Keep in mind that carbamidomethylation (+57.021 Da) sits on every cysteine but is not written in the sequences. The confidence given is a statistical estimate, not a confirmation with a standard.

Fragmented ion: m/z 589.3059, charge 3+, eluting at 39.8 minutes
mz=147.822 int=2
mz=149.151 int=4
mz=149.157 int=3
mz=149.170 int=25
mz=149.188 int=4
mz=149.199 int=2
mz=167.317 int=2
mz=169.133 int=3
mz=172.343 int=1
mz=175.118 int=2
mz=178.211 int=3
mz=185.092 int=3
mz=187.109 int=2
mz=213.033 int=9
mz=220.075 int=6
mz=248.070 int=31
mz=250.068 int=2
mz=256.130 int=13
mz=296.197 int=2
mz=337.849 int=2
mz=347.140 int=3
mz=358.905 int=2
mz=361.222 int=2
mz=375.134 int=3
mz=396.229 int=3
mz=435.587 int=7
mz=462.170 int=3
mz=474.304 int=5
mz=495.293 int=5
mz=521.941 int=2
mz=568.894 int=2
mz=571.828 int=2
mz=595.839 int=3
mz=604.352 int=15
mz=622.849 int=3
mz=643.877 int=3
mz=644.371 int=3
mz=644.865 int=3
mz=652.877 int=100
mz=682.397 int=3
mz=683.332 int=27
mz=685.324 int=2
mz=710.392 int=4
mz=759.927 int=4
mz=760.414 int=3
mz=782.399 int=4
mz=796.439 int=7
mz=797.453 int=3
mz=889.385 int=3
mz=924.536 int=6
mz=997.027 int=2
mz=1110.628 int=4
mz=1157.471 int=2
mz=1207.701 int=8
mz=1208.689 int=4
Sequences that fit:
  SCVDPPSVKNAHIVSR - 99%
Modified residues: only the fixed ones; Elemental formula: C74H124N24O24S; Precursor error: +1.0 ppm; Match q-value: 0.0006; Neutral mass: 1764.896 Da
Interpreted peaks: 175.118 -> y1; 185.092 -> int PS; 187.109 -> int SV; 220.075 -> a2; 248.070 -> b2; 347.140 -> b3; 361.222 -> y3; 375.134 -> int CVD; 462.170 -> b4; 474.304 -> y4; 595.839 -> y11-NH3 2+; 604.352 -> y11 2+; 643.877 -> y12-H2O 2+; 644.371 -> y12-NH3 2+; 652.877 -> y12 2+; 682.397 -> y6; 710.392 -> y13 2+; 759.927 -> y14 2+; 796.439 -> y7; 924.536 -> y8; 1110.628 -> y10; 1207.701 -> y11

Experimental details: The sample material stems from Macaca mulatta. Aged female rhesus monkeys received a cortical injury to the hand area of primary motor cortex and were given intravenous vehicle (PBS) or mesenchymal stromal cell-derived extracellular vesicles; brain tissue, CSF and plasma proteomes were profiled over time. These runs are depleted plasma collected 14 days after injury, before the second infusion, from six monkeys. Protein cleavage by trypsin. MS instrument: Orbitrap Fusion Lumos | fragmentation: HCD.